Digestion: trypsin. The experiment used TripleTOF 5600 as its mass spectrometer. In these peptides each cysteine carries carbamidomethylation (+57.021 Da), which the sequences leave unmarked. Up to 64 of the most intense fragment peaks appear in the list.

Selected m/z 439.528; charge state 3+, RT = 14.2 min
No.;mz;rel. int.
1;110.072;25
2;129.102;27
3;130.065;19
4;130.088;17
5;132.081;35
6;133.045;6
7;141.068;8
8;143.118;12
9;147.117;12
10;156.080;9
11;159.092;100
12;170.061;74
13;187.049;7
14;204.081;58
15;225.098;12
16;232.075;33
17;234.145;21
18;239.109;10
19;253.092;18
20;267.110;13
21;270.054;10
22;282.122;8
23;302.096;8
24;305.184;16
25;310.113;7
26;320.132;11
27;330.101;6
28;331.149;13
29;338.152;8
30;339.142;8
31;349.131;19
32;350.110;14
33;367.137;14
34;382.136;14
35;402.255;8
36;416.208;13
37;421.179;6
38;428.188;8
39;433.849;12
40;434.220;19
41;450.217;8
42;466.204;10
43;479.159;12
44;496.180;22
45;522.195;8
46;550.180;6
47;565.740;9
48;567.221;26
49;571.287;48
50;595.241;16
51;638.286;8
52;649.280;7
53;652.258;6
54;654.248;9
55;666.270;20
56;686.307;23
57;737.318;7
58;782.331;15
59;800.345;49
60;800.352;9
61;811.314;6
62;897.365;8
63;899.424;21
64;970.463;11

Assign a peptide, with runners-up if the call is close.
1. WCAVNDHEASK (prob. 0.99)

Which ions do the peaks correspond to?
110.07 -> imm H | 129.10 -> y1-H2O | 130.09 -> y1-NH3 | 133.05 -> imm C(cam) | 159.09 -> imm W | 234.15 -> y2 | 305.18 -> y3 | 367.14 -> int NDH | 382.14 -> int DHE | 416.21 -> y4-H2O | 433.85 -> precursor-NH3+++ | 434.22 -> y4 | 450.22 -> y8++ | 466.20 -> int VNDH | 496.18 -> int NDHE | 565.74 -> y10++ | 571.29 -> y5 | 686.31 -> y6 | 782.33 -> y7-H2O | 800.35 -> y7 | 899.42 -> y8 | 970.46 -> y9

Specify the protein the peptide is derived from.
Serotransferrin (TF, P19134), residues 27 to 37 (not unique: other genes encoding it, 1).

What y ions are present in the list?
y2, y3, y4, y5, y6, y7, y8, y9 and y10.

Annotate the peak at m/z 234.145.
The ion observed at m/z 234.145 is y2. It represents the last 2 residues (SK), charge 1+.

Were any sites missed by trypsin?
Missed cleavages: none.